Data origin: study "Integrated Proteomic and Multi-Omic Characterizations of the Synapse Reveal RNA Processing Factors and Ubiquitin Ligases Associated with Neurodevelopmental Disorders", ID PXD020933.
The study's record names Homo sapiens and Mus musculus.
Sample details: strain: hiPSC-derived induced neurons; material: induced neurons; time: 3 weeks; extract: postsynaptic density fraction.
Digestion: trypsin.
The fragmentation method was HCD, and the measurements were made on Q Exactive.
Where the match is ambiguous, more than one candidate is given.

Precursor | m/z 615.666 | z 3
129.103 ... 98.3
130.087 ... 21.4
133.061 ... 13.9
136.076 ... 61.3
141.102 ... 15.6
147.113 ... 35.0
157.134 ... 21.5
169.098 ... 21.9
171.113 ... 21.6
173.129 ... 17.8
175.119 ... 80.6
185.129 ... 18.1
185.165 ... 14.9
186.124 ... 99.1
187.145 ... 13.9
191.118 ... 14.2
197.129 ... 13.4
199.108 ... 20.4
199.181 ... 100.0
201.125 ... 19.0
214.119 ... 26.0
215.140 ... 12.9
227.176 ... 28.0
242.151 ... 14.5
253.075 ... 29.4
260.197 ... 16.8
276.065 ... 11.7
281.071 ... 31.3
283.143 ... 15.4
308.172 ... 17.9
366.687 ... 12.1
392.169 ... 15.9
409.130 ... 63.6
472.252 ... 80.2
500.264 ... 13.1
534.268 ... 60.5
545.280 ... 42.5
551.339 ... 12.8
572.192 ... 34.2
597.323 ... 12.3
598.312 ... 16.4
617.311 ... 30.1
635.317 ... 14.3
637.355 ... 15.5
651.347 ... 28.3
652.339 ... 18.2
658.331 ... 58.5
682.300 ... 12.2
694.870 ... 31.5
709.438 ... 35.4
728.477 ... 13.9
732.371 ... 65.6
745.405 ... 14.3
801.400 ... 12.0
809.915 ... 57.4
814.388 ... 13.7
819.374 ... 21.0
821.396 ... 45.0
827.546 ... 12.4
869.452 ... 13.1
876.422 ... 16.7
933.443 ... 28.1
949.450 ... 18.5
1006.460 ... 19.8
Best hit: IITEN[Deamidated]GDHHVVQLQLK
Match confidence: 0.98
Molecular formula: C81H133N23O26 | Explained intensity: 24% | Bond coverage: 8 of 15 | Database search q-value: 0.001 | Precursor neutral mass: 1843.976 Da | Residues the ladder does not order: T3-E4, G6-D7, V11-Q14
Labelled peaks:
| m/z | ion |
|---|---|
| 147.113 | y1 |
| 260.197 | y2 |
| 728.477 | y6 |
| 827.546 | y7 |
| 551.339 | y9++ |
| 637.355 | y11++ |
| 694.870 | y12++ |
| 809.915 | y14++ |
| 227.176 | b2 |
| 129.103 | y1-H2O |
| 130.087 | y1-NH3 |
| 801.400 | y14-NH3++ |
| 199.181 | a2 |